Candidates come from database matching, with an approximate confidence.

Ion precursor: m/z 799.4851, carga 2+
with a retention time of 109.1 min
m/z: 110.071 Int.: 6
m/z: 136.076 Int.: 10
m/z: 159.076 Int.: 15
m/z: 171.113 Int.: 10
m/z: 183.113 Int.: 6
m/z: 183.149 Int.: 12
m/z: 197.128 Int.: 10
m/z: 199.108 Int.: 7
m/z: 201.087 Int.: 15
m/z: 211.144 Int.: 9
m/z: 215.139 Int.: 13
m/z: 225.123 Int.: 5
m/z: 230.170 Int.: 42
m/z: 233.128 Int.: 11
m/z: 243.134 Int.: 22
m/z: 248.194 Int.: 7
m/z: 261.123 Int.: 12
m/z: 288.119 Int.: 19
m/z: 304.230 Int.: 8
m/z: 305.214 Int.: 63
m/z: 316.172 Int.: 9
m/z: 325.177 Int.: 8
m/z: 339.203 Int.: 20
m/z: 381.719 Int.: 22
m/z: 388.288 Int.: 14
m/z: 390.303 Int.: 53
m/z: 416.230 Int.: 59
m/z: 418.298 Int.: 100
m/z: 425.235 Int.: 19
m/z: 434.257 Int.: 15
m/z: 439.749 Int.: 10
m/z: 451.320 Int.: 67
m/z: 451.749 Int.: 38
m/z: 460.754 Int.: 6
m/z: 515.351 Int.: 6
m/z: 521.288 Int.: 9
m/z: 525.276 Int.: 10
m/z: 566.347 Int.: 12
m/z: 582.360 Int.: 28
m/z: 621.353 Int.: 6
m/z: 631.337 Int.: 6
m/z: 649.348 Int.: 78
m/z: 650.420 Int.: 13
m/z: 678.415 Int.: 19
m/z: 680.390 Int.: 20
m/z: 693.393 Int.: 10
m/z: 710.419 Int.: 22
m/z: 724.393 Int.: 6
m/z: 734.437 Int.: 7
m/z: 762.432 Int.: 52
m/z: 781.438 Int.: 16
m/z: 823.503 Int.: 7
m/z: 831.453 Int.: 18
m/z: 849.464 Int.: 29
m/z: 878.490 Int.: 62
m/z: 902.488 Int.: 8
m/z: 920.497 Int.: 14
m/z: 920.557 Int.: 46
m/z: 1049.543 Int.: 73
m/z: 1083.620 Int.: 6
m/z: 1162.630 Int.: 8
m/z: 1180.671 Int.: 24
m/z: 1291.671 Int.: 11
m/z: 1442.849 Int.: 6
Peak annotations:
451.320,y1 +K[TMTpro]
582.360,y2 +M
710.419,y3 +Q
823.503,y4 +L
920.557,y5 +P
1083.620,y6 +Y
1180.671,y7 +P
418.298,b1 +[TMTpro]-L
515.351,b2 +P
678.415,b3 +Y
693.393,y3-NH3
390.303,a1
650.420,a3
339.203,PLQ internal
136.076,imm Y
305.214,whole tag
Putative IDs:
1. [TMTpro]-LPYPLQMK[TMTpro]	secure, 99%
Mass error: -0.1 ppm; Matched intensity: 36%; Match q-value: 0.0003; Neutral mass: 1596.956 Da; Order taken from the database: none
Further peaks fit a co-eluting peptide: [TMTpro]-ESQISAEIELLPTNDK[TMTpro], charge 3, m/z 799.11; its peaks: b2 521.288, y2 566.347, b3 649.348, y3 680.390, b4 762.432, y4 781.438, b5 849.464, y5 878.490, b6 920.497, b7 1049.543, b8 1162.630, b9 1291.671

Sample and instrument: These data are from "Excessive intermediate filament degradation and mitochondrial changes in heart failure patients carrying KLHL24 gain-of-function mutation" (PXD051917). The sample was taken from Homo sapiens. enzyme=trypsin. Fragmentation: HCD; instrument: Orbitrap Exploris 480.